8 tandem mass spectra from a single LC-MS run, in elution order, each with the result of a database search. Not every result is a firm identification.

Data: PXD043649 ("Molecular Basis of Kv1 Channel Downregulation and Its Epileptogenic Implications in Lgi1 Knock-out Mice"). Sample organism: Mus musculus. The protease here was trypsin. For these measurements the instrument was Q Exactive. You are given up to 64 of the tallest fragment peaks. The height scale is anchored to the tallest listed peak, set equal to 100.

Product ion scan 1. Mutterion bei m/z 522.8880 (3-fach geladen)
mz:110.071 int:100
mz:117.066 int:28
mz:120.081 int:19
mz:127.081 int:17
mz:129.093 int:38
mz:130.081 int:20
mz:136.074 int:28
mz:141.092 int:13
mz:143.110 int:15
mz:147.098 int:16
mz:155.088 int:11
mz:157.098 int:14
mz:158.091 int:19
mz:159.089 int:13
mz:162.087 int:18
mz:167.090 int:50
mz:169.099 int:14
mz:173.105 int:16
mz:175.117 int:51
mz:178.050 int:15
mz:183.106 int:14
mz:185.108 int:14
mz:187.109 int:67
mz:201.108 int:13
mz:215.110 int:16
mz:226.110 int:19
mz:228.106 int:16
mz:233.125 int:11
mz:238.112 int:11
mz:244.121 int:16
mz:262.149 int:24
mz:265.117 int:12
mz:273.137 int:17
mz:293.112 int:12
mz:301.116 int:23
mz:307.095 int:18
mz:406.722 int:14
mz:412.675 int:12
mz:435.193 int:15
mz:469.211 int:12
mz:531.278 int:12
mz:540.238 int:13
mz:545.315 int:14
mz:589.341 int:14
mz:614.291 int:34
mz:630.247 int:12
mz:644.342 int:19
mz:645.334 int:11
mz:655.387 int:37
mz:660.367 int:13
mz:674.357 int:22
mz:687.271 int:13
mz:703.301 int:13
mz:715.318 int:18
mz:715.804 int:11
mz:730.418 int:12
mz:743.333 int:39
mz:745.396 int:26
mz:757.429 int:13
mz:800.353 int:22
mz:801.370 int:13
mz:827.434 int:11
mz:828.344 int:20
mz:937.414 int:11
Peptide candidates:
- HYEAEH(cam)EFYER (prob. 0.60)
- HYEAEHE(cam)FYER (prob. 0.05)
- something else (prob. 0.35)
Neutral mass: 1565.642 Da
Fragment ions (top candidate): 175.117 = y1, 614.291 = y4, 743.333 = y5, 937.414 = y6, 469.211 = y6^2+, 630.247 = b5, 412.675 = b6^2+, 158.091 = y1-NH3, 273.137 = a2, 110.071 = imm. H, 120.081 = imm. F, 136.074 = imm. Y

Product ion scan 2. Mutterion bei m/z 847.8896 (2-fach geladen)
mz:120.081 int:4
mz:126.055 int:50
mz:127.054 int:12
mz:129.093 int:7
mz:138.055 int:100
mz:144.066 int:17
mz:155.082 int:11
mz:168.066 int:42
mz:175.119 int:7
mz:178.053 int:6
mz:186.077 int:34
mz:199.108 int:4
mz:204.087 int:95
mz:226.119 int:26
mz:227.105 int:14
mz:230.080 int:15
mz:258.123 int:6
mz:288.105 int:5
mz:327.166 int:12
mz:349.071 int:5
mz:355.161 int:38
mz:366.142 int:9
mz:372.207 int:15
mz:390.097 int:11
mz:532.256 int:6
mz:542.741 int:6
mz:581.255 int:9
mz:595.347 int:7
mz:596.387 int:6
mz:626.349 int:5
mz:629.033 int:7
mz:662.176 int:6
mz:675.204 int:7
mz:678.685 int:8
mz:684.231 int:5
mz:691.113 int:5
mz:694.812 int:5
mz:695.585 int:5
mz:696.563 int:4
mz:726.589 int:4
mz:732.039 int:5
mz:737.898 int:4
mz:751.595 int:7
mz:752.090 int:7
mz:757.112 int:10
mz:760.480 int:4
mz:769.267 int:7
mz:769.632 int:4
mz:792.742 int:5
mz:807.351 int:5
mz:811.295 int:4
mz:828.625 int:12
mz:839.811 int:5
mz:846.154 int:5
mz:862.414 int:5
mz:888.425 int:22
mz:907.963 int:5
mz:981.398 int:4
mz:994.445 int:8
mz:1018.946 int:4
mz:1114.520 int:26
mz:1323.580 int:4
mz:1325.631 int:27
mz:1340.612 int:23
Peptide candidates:
- PGAEPEPEPSTAC(cam)PQK (prob. 0.80)
- something else (prob. 0.20)
Neutral mass: 1693.765 Da
Fragment ions: 532.256 = y4, 888.425 = y8, 1114.520 = y10, 1340.612 = y12, 155.082 = b2, 226.119 = b3, 355.161 = b4, 581.255 = b6, 807.351 = b8, 1323.580 = y12-NH3, 327.166 = a4

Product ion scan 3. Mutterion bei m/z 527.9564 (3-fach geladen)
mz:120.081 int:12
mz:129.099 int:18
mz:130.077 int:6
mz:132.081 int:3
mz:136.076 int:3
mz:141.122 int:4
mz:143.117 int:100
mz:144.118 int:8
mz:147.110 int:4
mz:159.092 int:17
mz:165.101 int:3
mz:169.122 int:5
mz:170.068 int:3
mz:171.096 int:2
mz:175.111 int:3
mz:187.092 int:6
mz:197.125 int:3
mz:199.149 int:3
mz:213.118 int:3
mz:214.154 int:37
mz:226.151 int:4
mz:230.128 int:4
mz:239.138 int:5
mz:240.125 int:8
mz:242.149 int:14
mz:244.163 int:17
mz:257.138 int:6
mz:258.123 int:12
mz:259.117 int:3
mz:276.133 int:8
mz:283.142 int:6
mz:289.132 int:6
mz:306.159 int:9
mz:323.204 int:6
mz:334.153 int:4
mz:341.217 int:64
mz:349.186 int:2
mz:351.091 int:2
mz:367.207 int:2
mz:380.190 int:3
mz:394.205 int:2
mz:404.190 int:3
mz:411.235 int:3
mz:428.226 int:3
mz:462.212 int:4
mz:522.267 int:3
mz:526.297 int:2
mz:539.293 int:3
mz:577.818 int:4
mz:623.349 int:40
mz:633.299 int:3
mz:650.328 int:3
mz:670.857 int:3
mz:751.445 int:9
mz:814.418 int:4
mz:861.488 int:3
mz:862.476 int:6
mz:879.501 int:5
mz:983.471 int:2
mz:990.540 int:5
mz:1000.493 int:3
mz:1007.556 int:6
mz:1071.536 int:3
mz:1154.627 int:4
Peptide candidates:
- (cam)-LAWFQQKPGQPPK (prob. 0.70)
- something else (prob. 0.30)
Neutral mass: 1580.847 Da
Fragment ions: 147.110 = y1, 244.163 = y2, 341.217 = y3, 526.297 = y5, 623.349 = y6, 751.445 = y7, 879.501 = y8, 1007.556 = y9, 1154.627 = y10, 577.818 = y10^2+, 670.857 = y11^2+, 242.149 = b2, 428.226 = b3, 323.204 = y3-H2O, 862.476 = y8-NH3, 990.540 = y9-NH3, 143.117 = a1, 214.154 = a2, 230.128 = int. AW-CO, 258.123 = int. AW, 276.133 = int. FQ, 306.159 = int. WF-CO, 334.153 = int. WF, 380.190 = int. PGQP, 404.190 = int. FQQ, 411.235 = int. QKPG, 462.212 = int. WFQ, 120.081 = imm. F, 159.092 = imm. W

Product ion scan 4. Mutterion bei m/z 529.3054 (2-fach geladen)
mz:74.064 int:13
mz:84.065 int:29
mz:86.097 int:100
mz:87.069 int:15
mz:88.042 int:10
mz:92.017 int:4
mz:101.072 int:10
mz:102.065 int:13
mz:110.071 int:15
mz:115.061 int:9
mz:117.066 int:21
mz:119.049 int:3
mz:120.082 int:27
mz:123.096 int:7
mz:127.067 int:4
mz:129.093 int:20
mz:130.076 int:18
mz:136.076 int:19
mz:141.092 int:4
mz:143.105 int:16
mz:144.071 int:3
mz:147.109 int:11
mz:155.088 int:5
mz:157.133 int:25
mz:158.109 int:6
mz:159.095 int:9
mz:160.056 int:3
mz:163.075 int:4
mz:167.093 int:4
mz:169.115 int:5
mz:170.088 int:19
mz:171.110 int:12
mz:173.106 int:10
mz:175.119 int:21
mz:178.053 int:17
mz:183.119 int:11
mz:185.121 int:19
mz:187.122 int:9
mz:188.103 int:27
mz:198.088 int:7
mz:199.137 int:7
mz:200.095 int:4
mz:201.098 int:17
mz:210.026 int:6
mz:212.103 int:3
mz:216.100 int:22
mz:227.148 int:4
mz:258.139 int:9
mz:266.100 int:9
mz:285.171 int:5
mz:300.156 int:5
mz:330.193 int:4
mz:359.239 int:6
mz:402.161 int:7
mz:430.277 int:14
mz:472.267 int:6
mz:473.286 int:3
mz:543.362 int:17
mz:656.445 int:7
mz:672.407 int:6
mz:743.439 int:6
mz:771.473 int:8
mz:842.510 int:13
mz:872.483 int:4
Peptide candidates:
- (cam)-SAADIIALAR (prob. 0.70)
- something else (prob. 0.30)
Neutral mass: 1056.596 Da
Fragment ions: 175.119 = y1, 359.239 = y3, 430.277 = y4, 543.362 = y5, 656.445 = y6, 771.473 = y7, 842.510 = y8, 216.100 = b2, 402.161 = b4, 198.088 = b2-H2O, 117.066 = a1, 188.103 = a2, 300.156 = int. ADI, 86.097 = imm. L/I

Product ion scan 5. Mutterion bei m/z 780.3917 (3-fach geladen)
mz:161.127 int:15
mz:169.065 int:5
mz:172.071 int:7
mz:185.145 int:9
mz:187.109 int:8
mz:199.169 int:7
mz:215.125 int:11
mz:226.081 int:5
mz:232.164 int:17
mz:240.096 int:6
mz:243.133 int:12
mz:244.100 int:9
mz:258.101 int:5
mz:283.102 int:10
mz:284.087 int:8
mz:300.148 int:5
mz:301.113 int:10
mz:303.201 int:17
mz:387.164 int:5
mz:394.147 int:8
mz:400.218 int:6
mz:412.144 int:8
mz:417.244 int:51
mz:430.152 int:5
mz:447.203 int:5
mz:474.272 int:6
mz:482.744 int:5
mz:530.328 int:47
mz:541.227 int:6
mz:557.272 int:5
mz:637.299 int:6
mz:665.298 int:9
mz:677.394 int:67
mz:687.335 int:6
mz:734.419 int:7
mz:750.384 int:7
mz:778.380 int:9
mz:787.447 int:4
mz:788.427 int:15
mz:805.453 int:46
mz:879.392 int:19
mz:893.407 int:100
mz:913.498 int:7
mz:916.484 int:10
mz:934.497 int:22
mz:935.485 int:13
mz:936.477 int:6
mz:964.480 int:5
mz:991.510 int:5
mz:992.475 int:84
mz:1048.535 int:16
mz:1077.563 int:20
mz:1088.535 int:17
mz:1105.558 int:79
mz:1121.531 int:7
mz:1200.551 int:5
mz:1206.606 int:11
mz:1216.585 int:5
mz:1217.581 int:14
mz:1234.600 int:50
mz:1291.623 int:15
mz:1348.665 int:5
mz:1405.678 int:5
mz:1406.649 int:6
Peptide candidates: unknown
Neutral mass: 2338.153 Da

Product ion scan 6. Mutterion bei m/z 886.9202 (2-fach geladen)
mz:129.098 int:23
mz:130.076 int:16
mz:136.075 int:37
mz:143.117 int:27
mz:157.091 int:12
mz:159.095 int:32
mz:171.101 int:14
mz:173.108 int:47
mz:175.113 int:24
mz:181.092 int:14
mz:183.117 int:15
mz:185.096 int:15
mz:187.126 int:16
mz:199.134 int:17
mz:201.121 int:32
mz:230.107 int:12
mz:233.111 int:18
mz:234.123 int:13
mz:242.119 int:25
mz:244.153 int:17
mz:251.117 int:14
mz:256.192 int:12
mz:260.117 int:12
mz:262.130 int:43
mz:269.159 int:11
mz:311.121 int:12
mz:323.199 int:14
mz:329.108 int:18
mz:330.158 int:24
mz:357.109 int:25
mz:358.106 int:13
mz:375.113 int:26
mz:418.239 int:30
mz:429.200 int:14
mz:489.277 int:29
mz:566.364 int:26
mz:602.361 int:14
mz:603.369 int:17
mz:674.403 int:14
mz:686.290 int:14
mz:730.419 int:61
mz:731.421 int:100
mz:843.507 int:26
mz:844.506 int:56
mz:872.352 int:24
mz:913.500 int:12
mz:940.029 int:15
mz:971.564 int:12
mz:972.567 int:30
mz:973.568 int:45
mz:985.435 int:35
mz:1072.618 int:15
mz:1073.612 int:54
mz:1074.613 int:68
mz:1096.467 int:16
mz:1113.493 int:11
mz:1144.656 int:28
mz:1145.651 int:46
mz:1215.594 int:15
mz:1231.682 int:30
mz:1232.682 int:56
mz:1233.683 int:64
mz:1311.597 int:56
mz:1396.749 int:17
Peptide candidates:
- LSFNPTQLE(cam)EQC(cam)HI (prob. 0.40)
- something else (prob. 0.60)
Neutral mass: 1771.826 Da
Fragment ions: 269.159 = y2, 686.290 = y5, 872.352 = y6, 985.435 = y7, 1113.493 = y8, 1311.597 = y10, 201.121 = b2, 1096.467 = y8-NH3

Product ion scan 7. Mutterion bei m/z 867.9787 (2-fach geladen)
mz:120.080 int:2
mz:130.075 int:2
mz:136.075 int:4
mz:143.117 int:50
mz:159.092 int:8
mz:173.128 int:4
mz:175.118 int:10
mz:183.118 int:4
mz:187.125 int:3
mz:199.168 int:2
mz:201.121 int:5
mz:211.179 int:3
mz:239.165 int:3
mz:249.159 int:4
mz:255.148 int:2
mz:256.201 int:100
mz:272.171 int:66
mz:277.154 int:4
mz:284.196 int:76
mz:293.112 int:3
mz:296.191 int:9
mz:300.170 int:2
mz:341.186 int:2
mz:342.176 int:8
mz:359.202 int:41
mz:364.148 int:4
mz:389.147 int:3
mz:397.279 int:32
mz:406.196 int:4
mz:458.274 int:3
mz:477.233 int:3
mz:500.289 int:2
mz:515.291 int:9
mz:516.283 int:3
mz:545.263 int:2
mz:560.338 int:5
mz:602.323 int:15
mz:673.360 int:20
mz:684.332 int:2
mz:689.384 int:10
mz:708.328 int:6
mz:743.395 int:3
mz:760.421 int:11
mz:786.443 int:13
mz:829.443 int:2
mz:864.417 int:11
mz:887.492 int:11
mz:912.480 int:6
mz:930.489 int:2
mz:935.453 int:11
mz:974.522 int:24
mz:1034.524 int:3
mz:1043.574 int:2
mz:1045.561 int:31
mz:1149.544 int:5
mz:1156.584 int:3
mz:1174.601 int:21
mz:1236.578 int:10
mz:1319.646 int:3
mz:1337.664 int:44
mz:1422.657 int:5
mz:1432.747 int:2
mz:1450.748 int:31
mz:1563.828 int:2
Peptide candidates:
- (cam)-LLIYSTSNLASGVPSR (prob. 0.75)
- something else (prob. 0.25)
Neutral mass: 1733.943 Da
Fragment ions: 175.118 = y1, 359.202 = y3, 458.274 = y4, 515.291 = y5, 602.323 = y6, 673.360 = y7, 786.443 = y8, 284.196 = b2, 397.279 = b3, 560.338 = b4, 342.176 = y3-NH3, 1045.561 = b9-NH3, 143.117 = a1, 256.201 = a2, 249.159 = int. IY-CO, 277.154 = int. IY, 136.075 = imm. Y

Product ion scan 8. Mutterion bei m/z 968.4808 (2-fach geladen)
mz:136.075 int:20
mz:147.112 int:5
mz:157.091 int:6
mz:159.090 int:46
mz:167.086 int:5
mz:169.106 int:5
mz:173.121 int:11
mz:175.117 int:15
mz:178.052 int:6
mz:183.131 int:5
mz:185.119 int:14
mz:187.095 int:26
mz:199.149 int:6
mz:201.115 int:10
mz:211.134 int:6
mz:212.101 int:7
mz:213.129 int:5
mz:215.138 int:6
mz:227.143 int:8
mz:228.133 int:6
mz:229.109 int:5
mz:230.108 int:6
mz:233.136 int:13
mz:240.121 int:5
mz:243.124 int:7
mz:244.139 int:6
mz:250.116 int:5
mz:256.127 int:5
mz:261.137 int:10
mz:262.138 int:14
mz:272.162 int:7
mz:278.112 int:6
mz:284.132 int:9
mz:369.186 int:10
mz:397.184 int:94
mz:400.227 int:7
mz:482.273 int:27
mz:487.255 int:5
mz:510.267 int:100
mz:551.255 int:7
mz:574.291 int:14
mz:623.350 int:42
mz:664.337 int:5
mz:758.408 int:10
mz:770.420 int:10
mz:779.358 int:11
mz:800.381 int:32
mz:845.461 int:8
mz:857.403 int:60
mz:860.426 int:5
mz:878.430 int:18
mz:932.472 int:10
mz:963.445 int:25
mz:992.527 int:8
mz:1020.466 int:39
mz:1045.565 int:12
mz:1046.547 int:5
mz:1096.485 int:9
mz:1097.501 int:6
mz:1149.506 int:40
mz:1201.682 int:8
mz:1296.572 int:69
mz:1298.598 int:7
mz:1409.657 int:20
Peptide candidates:
- QVWLLFEYPE(cam)SSGPAR (prob. 0.65)
- QVWLLFE(cam)YPESSGPAR (prob. 0.05)
- something else (prob. 0.30)
Neutral mass: 1934.947 Da
Fragment ions (top candidate): 175.117 = y1, 400.227 = y4, 487.255 = y5, 574.291 = y6, 857.403 = y8, 1020.466 = y9, 1149.506 = y10, 1296.572 = y11, 1409.657 = y12, 228.133 = b2, 397.184 = b3-NH3, 510.267 = b4-NH3, 623.350 = b5-NH3, 770.420 = b6-NH3, 136.075 = imm. Y, 159.090 = imm. W